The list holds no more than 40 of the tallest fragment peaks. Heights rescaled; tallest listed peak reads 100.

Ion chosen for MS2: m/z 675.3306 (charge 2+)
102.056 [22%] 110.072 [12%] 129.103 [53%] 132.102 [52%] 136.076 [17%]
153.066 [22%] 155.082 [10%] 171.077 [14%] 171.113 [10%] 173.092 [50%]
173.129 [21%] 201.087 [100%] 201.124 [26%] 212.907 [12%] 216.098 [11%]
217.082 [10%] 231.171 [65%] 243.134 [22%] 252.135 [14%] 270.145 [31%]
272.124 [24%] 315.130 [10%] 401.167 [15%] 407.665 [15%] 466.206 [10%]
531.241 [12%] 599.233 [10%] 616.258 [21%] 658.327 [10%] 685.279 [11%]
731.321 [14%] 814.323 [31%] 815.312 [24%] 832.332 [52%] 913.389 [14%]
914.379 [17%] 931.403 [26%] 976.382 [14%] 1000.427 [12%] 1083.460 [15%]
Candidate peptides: {"AEAENTSEVSTVL": "99%"}
Modified residues: none
Share of listed intensity explained: 67%
Bonds covered: 8 of 12
Protein match: Serine/threonine-protein kinase N1 (PKN1, Q16512)
Organism: Homo sapiens
Observed mass: 1348.647 Da
Peak labels:
mz,ion
102.056,imm(E)
132.102,y1
173.092,a2
173.129,int TV-CO
201.087,b2
201.124,int TV
216.098,int NT
217.082,int SE
231.171,y2
272.124,b3
315.130,int AEN
401.167,b4
599.233,b6-NH3
616.258,b6
685.279,b7-H2O
814.323,b8-H2O
815.312,b8-NH3
832.332,b8
913.389,b9-H2O
914.379,b9-NH3
931.403,b9
1000.427,b10-H2O

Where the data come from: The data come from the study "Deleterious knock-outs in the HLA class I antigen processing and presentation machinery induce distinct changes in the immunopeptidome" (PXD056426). Organism: Homo sapiens. Sample details: strain: HAP1; material: cultured cells; extract: HLA class I immunopeptides (W6/32 immunoprecipitation). No protease step here; the peptides were measured undigested. Peptides were fragmented with HCD and the spectra were recorded on Q Exactive HF.